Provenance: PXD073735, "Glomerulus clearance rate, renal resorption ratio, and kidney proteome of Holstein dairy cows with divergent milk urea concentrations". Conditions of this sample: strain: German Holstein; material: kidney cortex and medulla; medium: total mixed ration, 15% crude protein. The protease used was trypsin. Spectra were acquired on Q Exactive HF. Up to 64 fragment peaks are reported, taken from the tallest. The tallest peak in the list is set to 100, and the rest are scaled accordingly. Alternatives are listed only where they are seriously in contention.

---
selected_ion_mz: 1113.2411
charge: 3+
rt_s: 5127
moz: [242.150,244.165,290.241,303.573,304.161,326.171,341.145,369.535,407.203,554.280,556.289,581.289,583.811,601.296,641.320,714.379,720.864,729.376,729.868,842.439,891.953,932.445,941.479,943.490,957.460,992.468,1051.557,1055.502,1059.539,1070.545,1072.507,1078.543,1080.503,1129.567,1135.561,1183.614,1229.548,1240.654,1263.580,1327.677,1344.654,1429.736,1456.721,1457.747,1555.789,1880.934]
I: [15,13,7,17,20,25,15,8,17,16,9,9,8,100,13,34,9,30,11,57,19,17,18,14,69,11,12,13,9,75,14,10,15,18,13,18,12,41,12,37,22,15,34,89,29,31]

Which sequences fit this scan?
SYRPPQITWSQLPEVVESGILDQLPAEER
Posterior probability: 99%

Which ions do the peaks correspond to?
y2 304.161, y5 601.296, y6 714.379, y8 957.460, y9 1070.545, y10 1183.614, y11 1240.654, y12 1327.677, y13 1456.721, y14 1555.789, y17 1880.934, b3 407.203, b6 729.376, b7 842.439, b8 943.490, b9 1129.567, b11 1344.654, b12 1457.747, b15(2+) 891.953, b16(2+) 941.479, y10-NH3(2+) 583.811, b9-H2O(2+) 556.289, b12-NH3(2+) 720.864, internal QI 242.150, internal PEV 326.171, internal PEVVE 554.280

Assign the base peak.
m/z: 601.296 | Ion: y5 | Description: the last 5 residues (PAEER), charge 1+

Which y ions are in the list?
y2, y5, y6, y8, y9, y10, y11, y12, y13, y14 and y17.

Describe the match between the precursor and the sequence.
We calculate m/z 1113.2403, so the error is +0.7 ppm.